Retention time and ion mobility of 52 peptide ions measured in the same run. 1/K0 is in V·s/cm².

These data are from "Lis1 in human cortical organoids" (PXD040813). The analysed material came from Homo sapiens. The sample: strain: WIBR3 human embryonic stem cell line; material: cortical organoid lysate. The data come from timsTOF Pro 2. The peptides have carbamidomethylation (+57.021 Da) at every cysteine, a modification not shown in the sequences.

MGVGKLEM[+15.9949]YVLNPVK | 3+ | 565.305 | 58.8 min | 0.823
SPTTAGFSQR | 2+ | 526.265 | 12.1 min | 0.819
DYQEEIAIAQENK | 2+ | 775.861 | 41.2 min | 1.001
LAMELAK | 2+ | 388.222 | 20.2 min | 0.750
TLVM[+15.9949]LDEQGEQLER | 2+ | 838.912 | 45.3 min | 1.015
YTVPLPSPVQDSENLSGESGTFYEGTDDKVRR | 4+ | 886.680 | 59.0 min | 0.984
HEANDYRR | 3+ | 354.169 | 2.1 min | 0.672
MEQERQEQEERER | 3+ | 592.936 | 3.8 min | 0.804
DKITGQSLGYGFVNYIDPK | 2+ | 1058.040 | 64.7 min | 1.151
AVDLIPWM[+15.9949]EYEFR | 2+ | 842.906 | 75.0 min | 1.034
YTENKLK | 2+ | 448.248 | 3.7 min | 0.791
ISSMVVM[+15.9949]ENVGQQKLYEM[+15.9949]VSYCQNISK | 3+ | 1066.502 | 72.5 min | 1.080
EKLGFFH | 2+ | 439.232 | 30.9 min | 0.780
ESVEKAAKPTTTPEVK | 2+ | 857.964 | 12.9 min | 1.043
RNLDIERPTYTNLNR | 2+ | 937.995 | 31.7 min | 1.126
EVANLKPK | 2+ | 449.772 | 7.0 min | 0.788
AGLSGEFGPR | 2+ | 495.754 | 18.2 min | 0.803
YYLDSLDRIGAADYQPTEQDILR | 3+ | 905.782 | 68.5 min | 0.946
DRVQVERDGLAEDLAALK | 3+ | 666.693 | 51.9 min | 0.842
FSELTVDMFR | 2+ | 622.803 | 61.4 min | 0.892
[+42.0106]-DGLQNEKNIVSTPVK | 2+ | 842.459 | 48.2 min | 1.047
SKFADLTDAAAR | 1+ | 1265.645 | 27.9 min | 1.529
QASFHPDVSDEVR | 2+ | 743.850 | 27.8 min | 0.950
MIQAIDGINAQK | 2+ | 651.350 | 37.7 min | 0.938
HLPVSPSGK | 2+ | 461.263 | 9.2 min | 0.803
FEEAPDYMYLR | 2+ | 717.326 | 52.7 min | 0.964
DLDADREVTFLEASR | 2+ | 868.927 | 53.6 min | 1.058
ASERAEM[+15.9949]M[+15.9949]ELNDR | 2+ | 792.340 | 8.5 min | 0.983
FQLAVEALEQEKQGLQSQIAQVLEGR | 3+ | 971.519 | 94.7 min | 0.998
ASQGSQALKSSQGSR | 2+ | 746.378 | 4.0 min | 1.003
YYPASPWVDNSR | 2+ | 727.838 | 43.1 min | 0.945
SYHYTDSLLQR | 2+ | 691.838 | 32.6 min | 0.947
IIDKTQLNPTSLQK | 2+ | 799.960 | 32.3 min | 1.019
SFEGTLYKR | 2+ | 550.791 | 19.4 min | 0.868
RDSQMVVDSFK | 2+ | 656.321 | 26.6 min | 0.956
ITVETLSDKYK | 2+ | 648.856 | 30.4 min | 0.935
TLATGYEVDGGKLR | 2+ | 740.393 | 30.7 min | 1.046
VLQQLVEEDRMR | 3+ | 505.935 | 36.4 min | 0.775
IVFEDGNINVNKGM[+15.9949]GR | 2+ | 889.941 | 35.0 min | 1.074
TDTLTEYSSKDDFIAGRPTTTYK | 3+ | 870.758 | 43.8 min | 1.036
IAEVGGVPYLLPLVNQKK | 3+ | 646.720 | 66.2 min | 0.910
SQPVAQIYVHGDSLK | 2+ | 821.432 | 34.9 min | 1.052
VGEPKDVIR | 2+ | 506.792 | 13.6 min | 0.832
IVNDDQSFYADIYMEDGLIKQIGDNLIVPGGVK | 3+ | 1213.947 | 102.3 min | 1.139
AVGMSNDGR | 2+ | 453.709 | 5.7 min | 0.755
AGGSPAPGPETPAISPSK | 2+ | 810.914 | 29.5 min | 1.010
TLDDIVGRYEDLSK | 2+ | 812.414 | 55.2 min | 1.057
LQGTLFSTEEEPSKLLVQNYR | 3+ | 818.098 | 61.1 min | 1.021
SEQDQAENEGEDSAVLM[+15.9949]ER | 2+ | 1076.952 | 30.1 min | 1.097
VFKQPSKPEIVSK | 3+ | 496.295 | 17.7 min | 0.809
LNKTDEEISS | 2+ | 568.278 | 11.2 min | 0.843
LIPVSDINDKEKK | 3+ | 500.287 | 19.7 min | 0.741